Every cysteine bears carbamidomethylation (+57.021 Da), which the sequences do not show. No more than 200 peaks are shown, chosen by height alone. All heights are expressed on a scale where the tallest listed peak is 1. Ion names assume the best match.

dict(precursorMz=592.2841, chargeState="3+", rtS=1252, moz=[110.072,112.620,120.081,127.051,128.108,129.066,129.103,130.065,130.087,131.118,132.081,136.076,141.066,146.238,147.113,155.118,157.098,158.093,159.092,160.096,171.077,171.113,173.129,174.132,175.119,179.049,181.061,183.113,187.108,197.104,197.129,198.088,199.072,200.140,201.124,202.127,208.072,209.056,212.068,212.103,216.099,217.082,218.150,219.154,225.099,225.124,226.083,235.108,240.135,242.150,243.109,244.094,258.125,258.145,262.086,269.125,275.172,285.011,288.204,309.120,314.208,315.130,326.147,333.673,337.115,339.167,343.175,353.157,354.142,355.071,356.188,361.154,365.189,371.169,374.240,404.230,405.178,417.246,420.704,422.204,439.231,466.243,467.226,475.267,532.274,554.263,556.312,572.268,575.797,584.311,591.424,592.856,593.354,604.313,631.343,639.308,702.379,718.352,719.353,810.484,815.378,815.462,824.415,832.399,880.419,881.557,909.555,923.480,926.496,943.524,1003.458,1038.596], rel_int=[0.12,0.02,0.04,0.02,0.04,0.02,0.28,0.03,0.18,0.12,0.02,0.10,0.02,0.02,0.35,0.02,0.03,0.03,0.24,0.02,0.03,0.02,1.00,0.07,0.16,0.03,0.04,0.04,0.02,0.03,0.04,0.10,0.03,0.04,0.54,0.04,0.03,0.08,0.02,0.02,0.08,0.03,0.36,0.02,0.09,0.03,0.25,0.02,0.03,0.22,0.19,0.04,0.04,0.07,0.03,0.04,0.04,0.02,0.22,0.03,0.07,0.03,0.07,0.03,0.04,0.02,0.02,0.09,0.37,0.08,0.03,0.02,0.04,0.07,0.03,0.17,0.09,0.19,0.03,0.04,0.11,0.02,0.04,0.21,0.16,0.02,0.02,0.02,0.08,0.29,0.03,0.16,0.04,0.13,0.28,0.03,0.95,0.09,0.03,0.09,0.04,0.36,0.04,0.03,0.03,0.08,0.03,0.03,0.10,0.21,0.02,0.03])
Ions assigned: 173.129 a2, 201.124 b2, 218.150 y2, 147.113 y1, 129.103 y1-H2O, 159.092 imm W, 475.267 y4, 130.087 y1-NH3, 404.230 y3, 604.313 y5, 718.352 y6, 314.208 b3, 174.132 a2+i, 183.113 b2-H2O, 202.127 b2+i, 815.378 y7-NH3, 200.140 y2-H2O, 719.353 y6+i, 315.130 int(NEA), 832.399 y7, 1003.458 y9, 556.312 b5, 160.096 imm W+i, 219.154 y2+i
Candidates:
1. TVLQNTDGNNNEAWAK (50%)
2. TVIQNTDGNNNEAWAK (50%)
The sequence fits with Ile and with Leu.
Measured neutral mass: 1773.830 Da

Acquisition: In terms of species, the sample is from Homo sapiens. Sample conditions: material: sputum. Proteins were cut into peptides with trypsin. The measurements were made on Q Exactive HF.